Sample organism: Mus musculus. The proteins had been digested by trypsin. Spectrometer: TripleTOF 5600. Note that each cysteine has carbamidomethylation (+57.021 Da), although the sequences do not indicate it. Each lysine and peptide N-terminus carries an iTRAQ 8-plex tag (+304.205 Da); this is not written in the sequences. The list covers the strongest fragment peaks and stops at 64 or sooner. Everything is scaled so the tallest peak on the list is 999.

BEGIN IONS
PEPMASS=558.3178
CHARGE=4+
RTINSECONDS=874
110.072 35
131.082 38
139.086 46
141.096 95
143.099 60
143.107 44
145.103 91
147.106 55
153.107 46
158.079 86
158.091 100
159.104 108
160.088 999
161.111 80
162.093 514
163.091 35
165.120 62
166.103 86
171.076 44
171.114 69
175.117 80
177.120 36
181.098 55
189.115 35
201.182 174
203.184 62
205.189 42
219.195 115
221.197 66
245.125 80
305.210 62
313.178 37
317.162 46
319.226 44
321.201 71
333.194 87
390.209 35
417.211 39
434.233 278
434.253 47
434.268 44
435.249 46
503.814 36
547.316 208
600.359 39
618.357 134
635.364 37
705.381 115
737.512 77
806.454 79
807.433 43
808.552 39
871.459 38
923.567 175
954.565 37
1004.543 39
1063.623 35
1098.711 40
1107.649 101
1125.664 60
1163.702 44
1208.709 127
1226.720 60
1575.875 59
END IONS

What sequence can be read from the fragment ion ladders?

Precursor m/z 558.3178 at 4+ works out to 2229.242 Da neutral mass.

y ions read from the C-terminal end; the starting point is water plus a proton (19.018):
y1 175.117: +156.099 = R
y3 333.194: +158.077 = a gap that may be A + S, or G + T (this step gives no order)
y4 434.233: +101.039 = T
y5 547.316: +113.083 = L/I
y6 618.357: +71.041 = A
y7 705.381: +87.024 = S
y ion 1004.543: +299.162 = a gap that may be L/I + W (this step gives no order)
How far from the last y ion to MH+? 1225.71 = unidentified residues

With a proton (1.007) as the starting point, the b ladder from the N-terminus reads:
b1 737.512: +736.505 = K(+304.21) with the terminal +304.21
b2 808.552: +71.040 = A
b3 923.567: +115.015 = D
b5 1125.664: +202.097 = a gap that may be A + M, or T + T (this step gives no order)
b6 1226.720: +101.056 = T

These singly charged ions give only part of the sequence: KAD(202.097 Da)T(299.162 Da)SALT(158.077 Da)R. Leu and Ile weigh the same, so both are written L.

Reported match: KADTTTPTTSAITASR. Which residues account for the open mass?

Gap 202.097 -> TT (202.095)
Gap 299.162 -> PTT (299.148)
Gap 158.077 -> AS (158.069)
Whole peptide: calculated 2229.243 Da, measured 2229.242.

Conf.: 99%
Marked peaks: 158.091 -> y1-NH3+, 175.117 -> y1+, 245.125 -> y2-NH3+, 305.210 -> tag ion, 333.194 -> y3+, 417.211 -> y4-NH3+, 434.233 -> y4+, 503.814 -> b4-H2O++, 547.316 -> y5+, 618.357 -> y6+, 705.381 -> y7+, 737.512 -> b1+, 808.552 -> b2+, 923.567 -> b3+, 1004.543 -> y10+, 1107.649 -> b5-H2O+, 1125.664 -> b5+, 1208.709 -> b6-H2O+, 1226.720 -> b6+